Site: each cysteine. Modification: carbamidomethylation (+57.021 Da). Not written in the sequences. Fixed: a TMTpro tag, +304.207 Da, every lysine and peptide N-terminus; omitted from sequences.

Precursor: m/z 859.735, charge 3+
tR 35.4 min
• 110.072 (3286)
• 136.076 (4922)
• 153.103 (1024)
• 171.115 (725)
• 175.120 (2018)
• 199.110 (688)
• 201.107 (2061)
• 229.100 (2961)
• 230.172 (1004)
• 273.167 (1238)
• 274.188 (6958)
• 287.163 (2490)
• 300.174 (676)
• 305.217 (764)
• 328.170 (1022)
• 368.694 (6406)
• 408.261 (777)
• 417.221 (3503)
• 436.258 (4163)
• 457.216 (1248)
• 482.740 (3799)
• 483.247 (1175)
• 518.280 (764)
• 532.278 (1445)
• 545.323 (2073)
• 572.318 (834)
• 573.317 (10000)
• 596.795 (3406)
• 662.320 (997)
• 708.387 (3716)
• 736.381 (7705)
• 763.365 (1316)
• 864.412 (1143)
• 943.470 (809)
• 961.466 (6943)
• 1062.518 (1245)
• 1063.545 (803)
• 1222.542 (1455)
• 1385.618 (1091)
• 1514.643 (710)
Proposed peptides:
* MHYPMVEYCTPTTSGEDVR, secure
PTMs: only the fixed ones; Calculated mass: 2576.1670 Da; Explained intensity: 92%; Bond coverage: 15 of 18; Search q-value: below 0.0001; Protein's organism: Mus musculus; Order not shown by the fragments: S14-D17
Assigned peaks: b2 at 573.317, b3 at 736.381, y2 at 274.188, y9 at 961.466, b3++ at 368.694, imm Y at 136.076, b1 at 436.258, b5++ at 482.740, a3 at 708.387, b4++ at 417.221, b7++ at 596.795, imm H at 110.072, PM internal at 229.100, b2++ at 287.163, a2 at 545.323, PM-CO internal at 201.107, y1 at 175.120, y11 at 1222.542, b6++ at 532.278, y7 at 763.365, PMVE internal at 457.216, y10 at 1062.518, y8 at 864.412, y12 at 1385.618, PMV internal at 328.170, y6 at 662.320, b6 at 1063.545, a1 at 408.261, cleaved tag at 305.217, TP-CO internal at 171.115, y13 at 1514.643, TP internal at 199.110

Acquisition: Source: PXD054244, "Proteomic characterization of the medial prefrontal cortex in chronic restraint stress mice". Sample source (organism): Mus musculus. Conditions of this sample: material: medial prefrontal cortex. Proteins were proteolysed with trypsin. Data were collected on Orbitrap Fusion Lumos.